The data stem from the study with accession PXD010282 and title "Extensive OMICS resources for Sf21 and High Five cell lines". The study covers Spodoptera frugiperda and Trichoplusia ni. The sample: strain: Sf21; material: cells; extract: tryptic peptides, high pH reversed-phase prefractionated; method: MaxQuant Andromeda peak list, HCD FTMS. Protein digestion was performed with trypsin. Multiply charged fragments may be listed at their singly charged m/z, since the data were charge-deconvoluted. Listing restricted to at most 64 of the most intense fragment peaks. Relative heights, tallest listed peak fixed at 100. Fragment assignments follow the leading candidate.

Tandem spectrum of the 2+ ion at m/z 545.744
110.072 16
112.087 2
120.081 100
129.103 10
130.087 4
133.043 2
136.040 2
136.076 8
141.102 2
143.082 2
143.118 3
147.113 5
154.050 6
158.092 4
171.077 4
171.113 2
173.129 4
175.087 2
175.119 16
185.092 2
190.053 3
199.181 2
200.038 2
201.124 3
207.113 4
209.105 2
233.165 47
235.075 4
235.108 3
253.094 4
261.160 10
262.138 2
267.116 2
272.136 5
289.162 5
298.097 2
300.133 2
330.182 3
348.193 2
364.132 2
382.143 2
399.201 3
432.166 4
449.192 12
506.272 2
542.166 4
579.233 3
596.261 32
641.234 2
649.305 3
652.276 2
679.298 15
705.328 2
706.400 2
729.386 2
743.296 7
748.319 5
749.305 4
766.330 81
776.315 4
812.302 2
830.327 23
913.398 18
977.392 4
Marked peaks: immonium F = 120.081, y6-64 = 766.330, a2 = 233.165, y4 = 596.261, y6 = 830.327, y7-64 = 913.398, y1 = 175.119, y5-64 = 679.298, y3 = 449.192, b2 = 261.160, y5 = 743.296, y2 = 289.162, y2-17 = 272.136, int(SM(ox)) = 235.075, y3-17 = 432.166, y7 = 977.392, int(FS-28) = 207.113, y1-17 = 158.092, y4-17 = 579.233, int(FS) = 235.108, b3-18 = 330.182, immonium C(cam) = 133.043, b3 = 348.193, int(FSM(ox)) = 382.143, immonium R-17 = 112.087, int(FSM(ox)-18) = 364.132
Top candidate: LFSM(ox)FC(cam)NR 99%
Observed mass: 1089.473 Da